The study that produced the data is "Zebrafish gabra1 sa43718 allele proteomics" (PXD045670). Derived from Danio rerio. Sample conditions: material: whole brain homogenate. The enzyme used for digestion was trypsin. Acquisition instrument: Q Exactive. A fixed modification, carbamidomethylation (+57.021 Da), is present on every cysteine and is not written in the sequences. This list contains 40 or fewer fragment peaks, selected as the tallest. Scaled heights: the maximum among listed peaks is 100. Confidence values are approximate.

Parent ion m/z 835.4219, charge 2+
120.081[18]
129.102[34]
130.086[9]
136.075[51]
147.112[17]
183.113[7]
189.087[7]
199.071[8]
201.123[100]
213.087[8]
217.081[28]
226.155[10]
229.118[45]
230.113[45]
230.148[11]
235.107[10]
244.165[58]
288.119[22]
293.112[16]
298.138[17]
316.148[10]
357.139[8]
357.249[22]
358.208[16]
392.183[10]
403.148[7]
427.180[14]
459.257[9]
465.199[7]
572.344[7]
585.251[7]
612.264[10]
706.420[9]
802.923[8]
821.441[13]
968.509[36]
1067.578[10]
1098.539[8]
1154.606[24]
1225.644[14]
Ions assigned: 120.081 = imm. F, 129.102 = y1-H2O, 130.086 = y1-NH3, 136.075 = imm. Y, 147.112 = y1, 189.087 = int(SE-CO), 199.071 = int(SE-H2O), 201.123 = a2, 217.081 = int(SE), 226.155 = y2-H2O, 229.118 = b2, 244.165 = y2, 288.119 = int(SEA), 298.138 = b3-H2O, 316.148 = b3, 357.249 = y3, 427.180 = b4-H2O, 465.199 = int(DSYV), 585.251 = b6-H2O, 706.420 = y6, 821.441 = y7, 968.509 = y8, 1067.578 = y9, 1154.606 = y10, 1225.644 = y11
Interpretation: DISEASVFDSYVLPK
Conf.: 0.99
Chemical formula: C76H116N16O26
Monoisotopic mass: 1668.8247 Da
Error: +2.7 ppm
Explained intensity: 77%
Backbone bonds with an ion: 11 of 14
Measured neutral mass: 1668.829 Da